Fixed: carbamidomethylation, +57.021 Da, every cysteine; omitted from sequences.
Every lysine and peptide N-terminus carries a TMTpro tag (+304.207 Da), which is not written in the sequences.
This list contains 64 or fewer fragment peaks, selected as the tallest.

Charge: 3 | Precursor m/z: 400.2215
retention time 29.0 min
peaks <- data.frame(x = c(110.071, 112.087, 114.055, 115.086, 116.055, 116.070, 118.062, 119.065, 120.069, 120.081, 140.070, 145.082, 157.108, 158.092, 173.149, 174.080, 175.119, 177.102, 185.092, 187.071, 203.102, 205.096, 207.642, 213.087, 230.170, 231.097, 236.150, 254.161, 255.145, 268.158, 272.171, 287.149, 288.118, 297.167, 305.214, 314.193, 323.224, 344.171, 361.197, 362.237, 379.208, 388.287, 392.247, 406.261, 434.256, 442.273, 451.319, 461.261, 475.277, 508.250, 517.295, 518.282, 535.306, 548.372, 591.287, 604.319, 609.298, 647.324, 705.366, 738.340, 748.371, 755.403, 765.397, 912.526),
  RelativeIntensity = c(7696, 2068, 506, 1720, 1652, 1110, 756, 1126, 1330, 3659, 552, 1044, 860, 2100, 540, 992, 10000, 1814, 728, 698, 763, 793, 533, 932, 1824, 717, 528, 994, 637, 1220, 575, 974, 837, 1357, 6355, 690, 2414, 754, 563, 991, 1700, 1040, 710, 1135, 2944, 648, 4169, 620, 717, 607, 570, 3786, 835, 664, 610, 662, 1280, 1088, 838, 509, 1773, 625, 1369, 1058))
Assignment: ETEGFRR
Confidence: 90%
Intensity explained: 45%; Bond coverage: 4 of 6; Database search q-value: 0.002
Annotation: 112.09 R-17 immonium, 120.08 F immonium, 157.11 y_1-18, 158.09 y_1-17, 175.12 y_1, 268.16 y_4^2, 288.12 int. TEG, 305.21 whole tag, 314.19 y_2-17, 361.20 int. GFR, 406.26 a_1, 434.26 b_1, 461.26 y_3-17, 517.30 b_2-18, 518.28 y_4-17, 535.31 b_2, 647.32 y_5-17, 748.37 y_6-17, 765.40 y_6

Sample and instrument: Species of origin: Mus musculus. The sample: material: chondrocytes; extract: total protein (unenriched); fraction: 03. Proteins were subjected to digestion with trypsin. Mass spectrometer used: Orbitrap Fusion Lumos.